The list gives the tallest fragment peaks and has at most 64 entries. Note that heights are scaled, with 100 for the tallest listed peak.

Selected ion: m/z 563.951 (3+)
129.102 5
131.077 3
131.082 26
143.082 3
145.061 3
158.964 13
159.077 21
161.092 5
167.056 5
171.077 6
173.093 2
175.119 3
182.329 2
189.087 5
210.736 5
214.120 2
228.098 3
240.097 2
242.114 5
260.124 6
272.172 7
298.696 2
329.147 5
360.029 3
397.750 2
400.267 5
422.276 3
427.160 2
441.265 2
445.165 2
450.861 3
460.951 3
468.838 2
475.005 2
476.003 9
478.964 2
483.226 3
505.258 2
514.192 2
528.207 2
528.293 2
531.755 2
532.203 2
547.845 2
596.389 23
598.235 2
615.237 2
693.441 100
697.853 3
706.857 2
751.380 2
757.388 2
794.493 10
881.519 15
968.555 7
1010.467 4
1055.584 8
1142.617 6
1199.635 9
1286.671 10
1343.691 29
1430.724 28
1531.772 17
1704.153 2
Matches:
1) SATSGSGSSSSTPPVKPR 99%
Modified residues: none; Elemental formula: C68H116N22O28; Monoisotopic mass: 1688.8329 Da; Neutral mass: 1688.831 Da; Residues the ladder does not order: S1-A2, P14-V15
Annotated peaks:
693.441 → y6
1343.691 → y14
1430.724 → y15
131.082 → a2
596.389 → y5
159.077 → b2
1531.772 → y16
881.519 → y8
1286.671 → y13
794.493 → y7
1199.635 → y12
1055.584 → y10
272.172 → y2
968.555 → y9
171.077 → internal-TS-H2O
260.124 → b3
1142.617 → y11
400.267 → y3
189.087 → internal-TS
161.092 → internal-TS-CO
242.114 → b3-H2O
329.147 → b4-H2O
422.276 → internal-PPVK
175.119 → y1
145.061 → internal-SG
173.093 → internal-AT
298.696 → y5++
706.857 → y15-H2O++
528.293 → y10++
441.265 → y8++
757.388 → y16-H2O++
397.750 → y7++

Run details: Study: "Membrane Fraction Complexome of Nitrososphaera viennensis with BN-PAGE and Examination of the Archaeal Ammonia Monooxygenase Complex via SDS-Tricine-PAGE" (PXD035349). Species: Nitrososphaera viennensis EN76. Sample details: strain: EN76; material: membrane fraction; medium: freshwater medium with ammonium chloride and pyruvate; setting: continuous bioreactor culture; extract: n-dodecyl-beta-D-maltoside solubilised membrane proteins, gel bands. The digest was prepared with trypsin. The measurements were made on Q Exactive HF. Charge deconvolution was applied to those fragments whose charge was readable.